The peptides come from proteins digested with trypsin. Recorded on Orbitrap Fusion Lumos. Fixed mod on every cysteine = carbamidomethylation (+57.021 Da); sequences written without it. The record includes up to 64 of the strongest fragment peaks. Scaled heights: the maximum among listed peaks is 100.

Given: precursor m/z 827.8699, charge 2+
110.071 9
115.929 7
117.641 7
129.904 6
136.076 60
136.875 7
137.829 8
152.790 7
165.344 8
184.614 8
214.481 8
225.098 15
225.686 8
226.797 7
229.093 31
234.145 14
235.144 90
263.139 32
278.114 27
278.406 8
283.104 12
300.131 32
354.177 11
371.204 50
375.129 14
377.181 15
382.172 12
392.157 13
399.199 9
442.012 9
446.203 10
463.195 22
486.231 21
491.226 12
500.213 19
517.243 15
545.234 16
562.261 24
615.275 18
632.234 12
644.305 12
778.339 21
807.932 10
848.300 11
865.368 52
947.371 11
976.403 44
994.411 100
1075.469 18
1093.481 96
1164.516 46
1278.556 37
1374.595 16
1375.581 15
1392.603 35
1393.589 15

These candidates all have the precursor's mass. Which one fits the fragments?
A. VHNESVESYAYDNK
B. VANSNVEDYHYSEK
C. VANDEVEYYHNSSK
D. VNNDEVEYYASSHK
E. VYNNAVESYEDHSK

Selected: E, VYNNAVESYEDHSK.

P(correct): 0.99
Interpreted peaks: imm. H 110.07; imm. Y 136.08; int HS 225.10; int NN 229.09; y_2 234.15; a_2 235.14; b_2 263.14; int YN 278.11; int NNA 300.13; y_3-NH3 354.18; y_3 371.20; b_3 377.18; int YNN 392.16; int NNAV 399.20; int YNNA 463.20; y_4 486.23; b_4 491.23; b_5-NH3 545.23; b_5 562.26; y_5 615.28; b_6-NH3 644.31; y_6 778.34; y_7 865.37; y_8-H2O 976.40; y_8 994.41; y_9-H2O 1075.47; y_9 1093.48; y_10 1164.52; y_11 1278.56; y_12-H2O 1374.60; y_12-NH3 1375.58; y_12 1392.60